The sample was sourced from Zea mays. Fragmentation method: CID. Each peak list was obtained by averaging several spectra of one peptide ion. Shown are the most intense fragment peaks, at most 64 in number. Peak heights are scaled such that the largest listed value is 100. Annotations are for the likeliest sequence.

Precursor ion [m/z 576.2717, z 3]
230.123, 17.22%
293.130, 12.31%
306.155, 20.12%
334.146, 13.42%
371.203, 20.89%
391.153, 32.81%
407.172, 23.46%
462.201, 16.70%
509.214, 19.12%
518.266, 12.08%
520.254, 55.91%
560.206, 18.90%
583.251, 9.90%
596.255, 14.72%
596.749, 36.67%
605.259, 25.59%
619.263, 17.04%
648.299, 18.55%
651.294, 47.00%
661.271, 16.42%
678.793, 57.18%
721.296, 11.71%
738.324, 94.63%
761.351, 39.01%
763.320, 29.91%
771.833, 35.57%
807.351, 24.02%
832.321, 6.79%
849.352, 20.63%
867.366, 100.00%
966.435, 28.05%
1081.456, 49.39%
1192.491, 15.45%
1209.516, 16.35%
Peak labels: y2 (293.130), int(WF-CO) (306.155), int(WF) (334.146), b3 (371.203), int(FQD) (391.153), y3 (407.172), int(WFQ) (462.201), b4 (518.266), y4 (520.254), y10-H2O 2+ (596.255), y10-NH3 2+ (596.749), y10 2+ (605.259), y5 (651.294), y11 2+ (678.793), y6-NH3 (721.296), y6 (738.324), b6 (761.351), y12-NH3 2+ (763.320), y12 2+ (771.833), y13 2+ (807.351), y7-H2O (849.352), y7 (867.366), y8 (966.435), y9 (1081.456), y10-NH3 (1192.491), y10 (1209.516)
Proposed peptide: LAWFQDVESMLNHH [almost certain]
Formula: C78H111N21O22S | Matched intensity: 87% | Backbone bonds with an ion: 12 of 13